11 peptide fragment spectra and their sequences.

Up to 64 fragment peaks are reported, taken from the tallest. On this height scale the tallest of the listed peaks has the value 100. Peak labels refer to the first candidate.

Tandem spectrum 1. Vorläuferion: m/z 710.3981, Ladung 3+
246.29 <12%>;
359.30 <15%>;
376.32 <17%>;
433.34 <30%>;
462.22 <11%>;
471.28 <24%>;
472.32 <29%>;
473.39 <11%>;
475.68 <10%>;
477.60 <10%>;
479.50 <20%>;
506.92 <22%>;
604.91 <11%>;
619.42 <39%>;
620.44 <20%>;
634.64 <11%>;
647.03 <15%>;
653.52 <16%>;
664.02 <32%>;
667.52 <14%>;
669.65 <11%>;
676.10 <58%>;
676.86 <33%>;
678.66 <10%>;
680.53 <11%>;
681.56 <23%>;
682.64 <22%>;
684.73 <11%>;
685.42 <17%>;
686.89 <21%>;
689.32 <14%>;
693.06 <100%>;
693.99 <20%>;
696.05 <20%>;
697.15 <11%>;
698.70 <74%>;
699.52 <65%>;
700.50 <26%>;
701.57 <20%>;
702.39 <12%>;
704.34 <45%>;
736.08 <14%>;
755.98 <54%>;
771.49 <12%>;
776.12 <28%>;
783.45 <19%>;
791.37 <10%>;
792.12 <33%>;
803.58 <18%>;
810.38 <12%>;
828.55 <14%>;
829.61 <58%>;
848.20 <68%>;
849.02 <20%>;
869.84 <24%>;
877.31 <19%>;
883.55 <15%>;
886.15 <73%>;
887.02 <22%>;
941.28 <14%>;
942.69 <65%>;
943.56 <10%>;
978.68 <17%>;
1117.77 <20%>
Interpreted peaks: 246.29: y2 +AR; 359.30: y3 +L; 472.32: y4 +I; 619.42: y5 +F; 803.58: y7 +AI; 1117.77: y10 +GQE; 828.55: b6; 664.02: b11^2+; 755.98: b13^2+ +AI; 829.61: b14^2+ +F; 886.15: b15^2+ +I; 942.69: b16^2+ +L; 810.38: b6-H2O; 704.34: precursor-H2O^3+; 473.39: y4 isotope; 620.44: y5 isotope
Sequence: (+229.16)-ADPDVTLAGQEAIFILAR
Estimated confidence: confident, 99%

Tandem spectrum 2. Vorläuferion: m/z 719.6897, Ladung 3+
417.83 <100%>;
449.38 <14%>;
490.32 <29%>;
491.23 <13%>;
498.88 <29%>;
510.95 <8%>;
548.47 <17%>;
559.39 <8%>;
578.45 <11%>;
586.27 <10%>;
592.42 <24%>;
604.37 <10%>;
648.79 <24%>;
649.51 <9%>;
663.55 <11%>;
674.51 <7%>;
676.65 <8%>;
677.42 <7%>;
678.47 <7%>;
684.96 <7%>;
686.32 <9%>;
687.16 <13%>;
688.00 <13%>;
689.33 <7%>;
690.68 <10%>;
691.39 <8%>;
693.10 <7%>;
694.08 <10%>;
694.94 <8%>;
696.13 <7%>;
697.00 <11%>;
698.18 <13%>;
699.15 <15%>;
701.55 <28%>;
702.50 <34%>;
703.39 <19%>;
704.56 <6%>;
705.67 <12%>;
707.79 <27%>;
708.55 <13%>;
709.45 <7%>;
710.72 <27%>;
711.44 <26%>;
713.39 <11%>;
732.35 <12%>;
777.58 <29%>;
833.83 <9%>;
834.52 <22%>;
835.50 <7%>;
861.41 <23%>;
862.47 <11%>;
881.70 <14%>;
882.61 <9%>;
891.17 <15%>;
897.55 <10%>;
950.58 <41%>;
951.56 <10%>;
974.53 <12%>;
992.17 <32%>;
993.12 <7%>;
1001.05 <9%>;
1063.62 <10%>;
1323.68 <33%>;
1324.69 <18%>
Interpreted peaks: 604.37: y5; 732.35: y6 +Q; 861.41: y7 +E; 974.53: y8 +L; 1323.68: y10 +WY; 834.52: b5; 417.83: b5^2+; 510.95: b6^2+ +W; 592.42: b7^2+ +Y; 648.79: b8^2+ +L; 713.39: b9^2+ +E; 777.58: b10^2+ +Q; 891.17: b12^2+ +LN; 992.17: b14^2+ +SD; 586.27: y5-H2O; 702.50: b4-NH3; 691.39: a4; 703.39: b4-NH3 isotope; 835.50: b5 isotope; 862.47: y7 isotope; 1324.69: y10 isotope
Sequence: (+229.16)-RDFADWYLEQLNSDR
Estimated confidence: confident, 99%

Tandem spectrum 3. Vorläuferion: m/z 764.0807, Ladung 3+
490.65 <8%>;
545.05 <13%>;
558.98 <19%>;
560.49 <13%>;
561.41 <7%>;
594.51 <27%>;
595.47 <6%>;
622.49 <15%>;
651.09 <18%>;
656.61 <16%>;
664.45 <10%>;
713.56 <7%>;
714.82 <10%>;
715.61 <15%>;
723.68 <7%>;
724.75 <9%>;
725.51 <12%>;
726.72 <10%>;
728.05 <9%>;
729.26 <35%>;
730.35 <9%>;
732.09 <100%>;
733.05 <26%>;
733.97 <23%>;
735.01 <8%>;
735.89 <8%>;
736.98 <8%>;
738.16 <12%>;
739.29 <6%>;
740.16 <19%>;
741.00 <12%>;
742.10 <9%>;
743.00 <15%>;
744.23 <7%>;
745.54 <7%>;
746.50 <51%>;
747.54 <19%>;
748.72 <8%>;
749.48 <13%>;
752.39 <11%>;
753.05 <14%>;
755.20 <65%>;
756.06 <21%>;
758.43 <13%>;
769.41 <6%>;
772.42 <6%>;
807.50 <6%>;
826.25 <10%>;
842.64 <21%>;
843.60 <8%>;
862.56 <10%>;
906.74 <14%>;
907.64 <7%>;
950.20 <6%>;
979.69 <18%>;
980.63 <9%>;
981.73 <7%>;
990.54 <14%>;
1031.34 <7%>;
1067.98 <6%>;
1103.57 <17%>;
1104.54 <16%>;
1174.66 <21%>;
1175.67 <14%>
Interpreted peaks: 749.48: y6; 862.56: y7 +L; 990.54: y8 +Q; 1103.57: y9 +L; 1174.66: y10 +A; 656.61: y11^2+ +H; 713.56: b5; 558.98: b8^2+ +EHH; 594.51: b9^2+ +A; 651.09: b10^2+ +L; 906.74: b14-H2O^2+; 842.64: b6 or b13-H2O^2+; 979.69: b7 or b15^2+; 758.43: precursor-H2O^3+; 1175.67: y10 isotope
Sequence: (+229.16)-VASLLEHHALQLC(+57.02)QQTGR
Estimated confidence: confident, 99%

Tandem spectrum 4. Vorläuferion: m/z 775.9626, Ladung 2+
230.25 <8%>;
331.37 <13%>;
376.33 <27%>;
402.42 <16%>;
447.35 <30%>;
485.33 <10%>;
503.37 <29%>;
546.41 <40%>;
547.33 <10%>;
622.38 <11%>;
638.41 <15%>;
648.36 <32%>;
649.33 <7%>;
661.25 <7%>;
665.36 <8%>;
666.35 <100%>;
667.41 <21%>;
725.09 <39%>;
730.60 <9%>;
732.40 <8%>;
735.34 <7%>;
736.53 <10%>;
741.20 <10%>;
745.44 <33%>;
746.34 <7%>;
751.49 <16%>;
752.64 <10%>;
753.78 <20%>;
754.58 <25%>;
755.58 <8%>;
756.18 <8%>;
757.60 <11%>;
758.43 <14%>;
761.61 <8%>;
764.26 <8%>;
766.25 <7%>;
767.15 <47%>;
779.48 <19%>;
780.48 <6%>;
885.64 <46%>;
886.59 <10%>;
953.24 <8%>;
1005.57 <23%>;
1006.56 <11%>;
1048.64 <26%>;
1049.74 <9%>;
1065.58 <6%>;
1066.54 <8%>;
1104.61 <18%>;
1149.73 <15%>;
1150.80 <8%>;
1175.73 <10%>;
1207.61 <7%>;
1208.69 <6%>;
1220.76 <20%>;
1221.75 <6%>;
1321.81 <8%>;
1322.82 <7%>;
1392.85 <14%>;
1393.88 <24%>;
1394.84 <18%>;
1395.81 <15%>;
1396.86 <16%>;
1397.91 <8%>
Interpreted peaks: 376.33: y1 +K(+229.16); 447.35: y2 +A; 546.41: y3 +V; 885.64: y6 +LPE; 1048.64: y7 +Y; 1149.73: y8 +T; 1220.76: y9 +A; 331.37: b1 +(+229.16)-T; 402.42: b2 +A; 503.37: b3 +T; 666.35: b4 +Y; 779.48: b5 +L; 1005.57: b7 +PE; 1104.61: b8 +V; 1175.73: b9 +A; 754.58: y5-H2O; 485.33: b3-H2O; 648.36: b4-H2O; 761.61: b5-H2O; 638.41: a4; 751.49: a5; 767.15: precursor-H2O^2+; 547.33: y3 isotope; 667.41: b4 isotope; 780.48: b5 isotope; 886.59: y6 isotope; 1006.56: b7 isotope; 1049.74: y7 isotope; 1150.80: y8 isotope; 1221.75: y9 isotope
Sequence: (+229.16)-TATYLPEVAK(+229.16)
Estimated confidence: confident, 99%

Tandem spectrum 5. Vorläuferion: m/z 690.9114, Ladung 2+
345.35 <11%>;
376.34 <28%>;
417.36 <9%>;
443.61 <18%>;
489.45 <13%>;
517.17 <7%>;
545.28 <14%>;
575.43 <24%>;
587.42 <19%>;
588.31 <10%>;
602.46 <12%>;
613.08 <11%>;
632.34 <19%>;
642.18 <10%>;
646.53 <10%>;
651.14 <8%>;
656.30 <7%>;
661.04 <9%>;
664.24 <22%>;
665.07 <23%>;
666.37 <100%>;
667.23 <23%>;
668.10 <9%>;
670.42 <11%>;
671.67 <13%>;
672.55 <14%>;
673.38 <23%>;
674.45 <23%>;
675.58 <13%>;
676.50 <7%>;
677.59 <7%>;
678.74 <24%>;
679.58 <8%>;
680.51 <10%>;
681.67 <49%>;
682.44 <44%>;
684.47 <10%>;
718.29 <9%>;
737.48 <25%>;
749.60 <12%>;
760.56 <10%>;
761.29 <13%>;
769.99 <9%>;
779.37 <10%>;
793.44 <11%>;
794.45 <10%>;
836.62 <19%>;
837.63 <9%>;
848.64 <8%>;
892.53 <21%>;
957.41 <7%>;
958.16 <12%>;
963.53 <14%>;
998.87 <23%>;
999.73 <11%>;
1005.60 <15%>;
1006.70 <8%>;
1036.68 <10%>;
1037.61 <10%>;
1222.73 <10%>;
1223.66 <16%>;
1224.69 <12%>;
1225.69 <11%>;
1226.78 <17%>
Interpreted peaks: 376.34: y1 +K(+229.16); 489.45: y2 +L; 602.46: y3 +L; 749.60: y4 +F; 836.62: y5 +S; 1036.68: y7 +AE; 345.35: b1 +(+229.16)-D; 545.28: b3 +AE; 632.34: b4 +S; 779.37: b5 +F; 892.53: b6 +L; 1005.60: b7 +L; 681.67: precursor-H2O^2+; 837.63: y5 isotope; 1006.70: b7 isotope
Sequence: (+229.16)-DAESFLLK(+229.16)
Estimated confidence: confident, 99%

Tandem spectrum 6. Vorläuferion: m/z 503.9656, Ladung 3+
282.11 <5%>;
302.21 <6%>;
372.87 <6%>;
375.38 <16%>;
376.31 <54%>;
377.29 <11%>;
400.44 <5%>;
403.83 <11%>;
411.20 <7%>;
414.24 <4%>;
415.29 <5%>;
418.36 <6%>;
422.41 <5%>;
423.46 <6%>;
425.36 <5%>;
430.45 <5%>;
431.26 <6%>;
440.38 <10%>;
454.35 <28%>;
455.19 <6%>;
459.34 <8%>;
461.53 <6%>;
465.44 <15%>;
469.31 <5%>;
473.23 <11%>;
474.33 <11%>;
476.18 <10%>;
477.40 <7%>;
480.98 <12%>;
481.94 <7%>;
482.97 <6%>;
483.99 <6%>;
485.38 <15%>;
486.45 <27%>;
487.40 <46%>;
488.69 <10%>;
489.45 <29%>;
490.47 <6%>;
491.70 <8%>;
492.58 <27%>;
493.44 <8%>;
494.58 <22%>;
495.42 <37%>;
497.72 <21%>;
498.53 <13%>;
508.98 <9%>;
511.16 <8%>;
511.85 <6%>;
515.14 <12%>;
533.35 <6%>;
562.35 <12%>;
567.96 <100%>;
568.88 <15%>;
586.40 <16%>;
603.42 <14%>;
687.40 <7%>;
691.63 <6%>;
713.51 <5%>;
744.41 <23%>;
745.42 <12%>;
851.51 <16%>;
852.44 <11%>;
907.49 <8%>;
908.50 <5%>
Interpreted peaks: 376.31: y1 +K(+229.16); 603.42: y3 +NL; 476.18: b2 +(+229.16)-FV; 533.35: b3 +G; 687.40: b5 +PG; 744.41: b6 +G; 372.87: b6^2+; 907.49: b7 +Y; 454.35: b7^2+; 586.40: y3-NH3; 489.45: y2 or y7^2+; 745.42: b6 isotope; 908.50: b7 isotope
Sequence: (+229.16)-FVGPGGYNLK(+229.16)
Estimated confidence: confident, 99%

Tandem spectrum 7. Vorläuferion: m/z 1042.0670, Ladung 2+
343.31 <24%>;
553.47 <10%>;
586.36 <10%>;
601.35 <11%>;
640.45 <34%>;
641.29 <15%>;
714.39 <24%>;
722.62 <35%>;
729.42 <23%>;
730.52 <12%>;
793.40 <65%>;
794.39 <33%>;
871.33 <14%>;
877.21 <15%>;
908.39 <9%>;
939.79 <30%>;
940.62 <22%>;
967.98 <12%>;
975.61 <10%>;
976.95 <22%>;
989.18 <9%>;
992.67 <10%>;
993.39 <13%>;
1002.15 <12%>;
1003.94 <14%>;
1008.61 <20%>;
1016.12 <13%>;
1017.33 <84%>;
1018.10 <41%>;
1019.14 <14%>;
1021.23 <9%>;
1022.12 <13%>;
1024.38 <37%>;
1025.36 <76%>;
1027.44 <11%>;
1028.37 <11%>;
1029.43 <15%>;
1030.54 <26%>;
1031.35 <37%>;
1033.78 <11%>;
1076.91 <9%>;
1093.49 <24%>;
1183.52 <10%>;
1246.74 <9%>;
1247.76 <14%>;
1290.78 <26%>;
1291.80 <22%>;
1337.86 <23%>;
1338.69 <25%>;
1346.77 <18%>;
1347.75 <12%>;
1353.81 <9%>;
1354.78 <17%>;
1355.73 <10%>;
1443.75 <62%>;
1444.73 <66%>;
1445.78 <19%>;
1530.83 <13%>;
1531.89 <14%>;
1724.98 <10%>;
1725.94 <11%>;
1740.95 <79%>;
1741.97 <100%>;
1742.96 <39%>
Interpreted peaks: 793.40: y7; 908.39: y8 +D; 1346.77: y12; 1443.75: y13 +P; 722.62: y13^2+; 1530.83: y14 +S; 1740.95: y16 +PL; 343.31: b1 +(+229.16)-L; 553.47: b3 +PL; 640.45: b4 +S; 1290.78: b10; 1724.98: b14; 641.29: b4 isotope; 794.39: y7 isotope; 1291.80: b10 isotope; 1347.75: y12 isotope; 1444.73: y13 isotope; 1531.89: y14 isotope; 1725.94: b14 isotope; 1741.97: y16 isotope
Sequence: (+229.16)-LPLSPPLVEDSAFEPSR
Estimated confidence: fairly confident, 90%

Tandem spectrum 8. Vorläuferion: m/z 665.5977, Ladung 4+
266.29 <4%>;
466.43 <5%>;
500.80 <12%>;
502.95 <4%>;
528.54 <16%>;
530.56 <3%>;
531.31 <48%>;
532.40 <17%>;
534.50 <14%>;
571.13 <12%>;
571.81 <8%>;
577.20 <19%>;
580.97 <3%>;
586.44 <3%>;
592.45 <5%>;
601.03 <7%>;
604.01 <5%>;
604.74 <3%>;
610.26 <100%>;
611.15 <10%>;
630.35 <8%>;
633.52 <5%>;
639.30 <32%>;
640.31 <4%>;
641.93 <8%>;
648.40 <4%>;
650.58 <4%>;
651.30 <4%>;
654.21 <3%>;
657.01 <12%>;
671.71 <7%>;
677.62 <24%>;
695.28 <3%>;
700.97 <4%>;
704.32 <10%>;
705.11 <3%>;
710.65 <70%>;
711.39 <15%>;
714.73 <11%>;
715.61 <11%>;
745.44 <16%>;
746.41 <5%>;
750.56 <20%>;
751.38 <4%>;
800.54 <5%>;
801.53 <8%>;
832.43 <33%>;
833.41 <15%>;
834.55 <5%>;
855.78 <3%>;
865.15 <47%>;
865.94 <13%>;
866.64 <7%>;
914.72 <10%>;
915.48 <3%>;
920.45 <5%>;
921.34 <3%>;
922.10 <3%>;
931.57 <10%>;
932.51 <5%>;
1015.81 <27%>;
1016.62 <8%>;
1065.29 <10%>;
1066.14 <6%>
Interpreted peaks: 531.31: y5; 266.29: y5^2+; 630.35: y6 +V; 745.44: y7 +D; 832.43: y8 +S; 931.57: y9 +V; 466.43: y9^2+; 580.97: y11^2+ +TQ; 502.95: b6^2+; 750.56: b11^2+; 865.15: b13^2+ +TQ; 914.72: b14^2+ +V; 1015.81: b16^2+ +SD; 1065.29: b17^2+ +V; 532.40: y5 isotope; 746.41: y7 isotope; 833.41: y8 isotope; 932.51: y9 isotope
Sequence: (+229.16)-FTFHLEPQAQATQVSDVPATSR
Estimated confidence: confident, 99%

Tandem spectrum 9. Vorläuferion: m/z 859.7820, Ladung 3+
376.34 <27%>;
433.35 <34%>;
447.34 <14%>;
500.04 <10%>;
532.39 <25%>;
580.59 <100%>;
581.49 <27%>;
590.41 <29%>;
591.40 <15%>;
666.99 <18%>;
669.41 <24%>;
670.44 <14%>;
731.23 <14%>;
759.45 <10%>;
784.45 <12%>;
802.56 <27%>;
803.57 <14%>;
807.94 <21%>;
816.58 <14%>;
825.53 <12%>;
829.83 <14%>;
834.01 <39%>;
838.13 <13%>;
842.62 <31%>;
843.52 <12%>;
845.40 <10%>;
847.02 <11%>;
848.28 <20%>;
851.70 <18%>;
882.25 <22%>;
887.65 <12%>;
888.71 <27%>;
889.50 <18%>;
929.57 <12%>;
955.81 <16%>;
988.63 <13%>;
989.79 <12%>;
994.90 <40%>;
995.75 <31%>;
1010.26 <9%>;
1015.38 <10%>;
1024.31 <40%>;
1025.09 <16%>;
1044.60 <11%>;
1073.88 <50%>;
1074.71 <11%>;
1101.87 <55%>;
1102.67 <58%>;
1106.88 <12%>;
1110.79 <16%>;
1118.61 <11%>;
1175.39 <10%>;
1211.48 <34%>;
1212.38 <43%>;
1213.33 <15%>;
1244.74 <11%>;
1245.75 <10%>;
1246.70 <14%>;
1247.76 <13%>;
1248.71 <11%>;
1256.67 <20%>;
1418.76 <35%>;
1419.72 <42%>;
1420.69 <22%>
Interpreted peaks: 376.34: y1 +K(+229.16); 590.41: y3 +VD; 802.56: y5 +PD; 580.59: y6^2+ +K(+229.16); 731.23: y9^2+ +EGD; 845.40: y11^2+ +VE; 988.63: b6; 1246.70: b8 +EE; 1418.76: b10 +GD; 888.71: b11^2+ +K(+229.16); 994.90: b13^2+ +PD; 1101.87: b15^2+ +VD; 784.45: y5-H2O; 591.40: y3 isotope; 803.57: y5 isotope; 1247.76: b8 isotope
Sequence: (+229.16)-EQIC(+57.02)EVEEGDK(+229.16)PDVDK(+229.16)
Estimated confidence: confident, 99%

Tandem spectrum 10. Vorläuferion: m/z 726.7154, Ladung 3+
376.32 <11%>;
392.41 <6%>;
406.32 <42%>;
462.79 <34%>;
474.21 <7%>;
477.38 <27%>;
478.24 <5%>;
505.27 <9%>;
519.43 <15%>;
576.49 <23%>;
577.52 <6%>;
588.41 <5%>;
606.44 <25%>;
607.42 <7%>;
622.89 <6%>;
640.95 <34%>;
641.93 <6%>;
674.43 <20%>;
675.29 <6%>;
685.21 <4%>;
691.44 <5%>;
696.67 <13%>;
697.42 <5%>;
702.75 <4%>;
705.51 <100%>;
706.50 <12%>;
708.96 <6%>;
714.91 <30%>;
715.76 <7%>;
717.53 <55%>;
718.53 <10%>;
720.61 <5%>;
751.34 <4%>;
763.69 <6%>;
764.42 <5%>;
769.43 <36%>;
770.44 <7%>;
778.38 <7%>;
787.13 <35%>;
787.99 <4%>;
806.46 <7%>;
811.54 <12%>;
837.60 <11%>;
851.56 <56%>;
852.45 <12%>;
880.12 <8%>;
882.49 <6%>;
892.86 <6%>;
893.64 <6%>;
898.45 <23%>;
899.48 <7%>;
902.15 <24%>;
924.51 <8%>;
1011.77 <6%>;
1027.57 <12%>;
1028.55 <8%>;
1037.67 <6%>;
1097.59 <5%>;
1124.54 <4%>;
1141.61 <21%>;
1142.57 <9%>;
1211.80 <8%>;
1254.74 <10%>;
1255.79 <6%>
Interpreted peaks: 376.32: y1 +K(+229.16); 477.38: y2 +T; 606.44: y3 +E; 769.43: y4 +Y; 898.45: y5 +E; 1027.57: y6 +E; 1141.61: y7 +N; 1254.74: y8 +L; 474.21: b2 +(+229.16)-ED; 674.43: b4 +SI; 811.54: b5 +H; 406.32: b5^2+; 924.51: b6 +I; 462.79: b6^2+; 1037.67: b7 +L; 519.43: b7^2+; 576.49: b8^2+ +N; 640.95: b9^2+ +E; 705.51: b10^2+ +E; 787.13: b11^2+ +Y; 851.56: b12^2+ +E; 902.15: b13^2+ +T; 588.41: y3-H2O; 1124.54: y7-NH3; 696.67: b10-H2O^2+; 478.24: y2 isotope; 607.42: y3 isotope; 675.29: b4 isotope; 770.44: y4 isotope; 899.48: y5 isotope; 1028.55: y6 isotope; 1142.57: y7 isotope; 1255.79: y8 isotope
Sequence: (+229.16)-EDSIHILNEEYETK(+229.16)
Estimated confidence: confident, 99%

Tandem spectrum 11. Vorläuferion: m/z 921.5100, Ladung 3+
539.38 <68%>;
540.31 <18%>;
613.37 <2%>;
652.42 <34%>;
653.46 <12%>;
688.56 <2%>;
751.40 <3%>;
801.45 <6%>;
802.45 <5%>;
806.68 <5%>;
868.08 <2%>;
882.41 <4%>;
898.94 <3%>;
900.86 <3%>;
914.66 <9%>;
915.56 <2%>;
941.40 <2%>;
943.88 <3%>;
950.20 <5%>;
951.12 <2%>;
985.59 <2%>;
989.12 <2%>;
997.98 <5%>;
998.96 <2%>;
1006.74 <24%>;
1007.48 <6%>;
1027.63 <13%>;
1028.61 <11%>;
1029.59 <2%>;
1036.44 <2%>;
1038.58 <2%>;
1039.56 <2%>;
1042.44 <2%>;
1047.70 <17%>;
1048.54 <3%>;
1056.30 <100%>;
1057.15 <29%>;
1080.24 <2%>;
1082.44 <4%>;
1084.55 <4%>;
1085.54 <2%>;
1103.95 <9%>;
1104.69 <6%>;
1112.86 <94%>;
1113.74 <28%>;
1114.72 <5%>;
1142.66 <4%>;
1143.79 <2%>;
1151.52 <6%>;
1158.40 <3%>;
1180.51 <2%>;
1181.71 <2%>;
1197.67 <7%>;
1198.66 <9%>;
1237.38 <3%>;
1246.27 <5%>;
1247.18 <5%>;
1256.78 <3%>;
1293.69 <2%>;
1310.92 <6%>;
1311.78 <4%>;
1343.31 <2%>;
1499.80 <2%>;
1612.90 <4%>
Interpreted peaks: 539.38: y5; 652.42: y6 +L; 751.40: y7 +V; 801.45: b5; 914.66: b6 +I; 1027.63: b7 +L; 1142.66: b8 +D; 1256.78: b9 +N; 806.68: b12^2+ +NQL; 950.20: b15^2+ +GDD; 1006.74: b16^2+ +L; 1056.30: b17^2+ +V; 1112.86: b18^2+ +L; 1246.27: b21^2+ +PGL; 1103.95: b18-H2O^2+ or b18-NH3^2+; 540.31: y5 isotope; 653.46: y6 isotope; 915.56: b6 isotope; 1028.61: b7 isotope; 1143.79: b8 isotope
Sequence: (+229.16)-SLEELILDNNQLGDDLVLPGLPR
Estimated confidence: fairly confident, 90%

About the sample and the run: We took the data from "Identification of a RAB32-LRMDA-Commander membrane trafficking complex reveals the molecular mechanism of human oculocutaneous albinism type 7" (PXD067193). The sample analysed here came from Homo sapiens. Sample conditions: material: GFP-trap pulldown from cultured cells; treatment: GFP-trap pull-down; method: TMT 10plex, high-pH fractionated, SPS-MS3, Proteome Discoverer result file. The peptides come from proteins digested with trypsin. Fragmentation by CID. Fragment masses are of low resolution, good to about 0.5 m/z.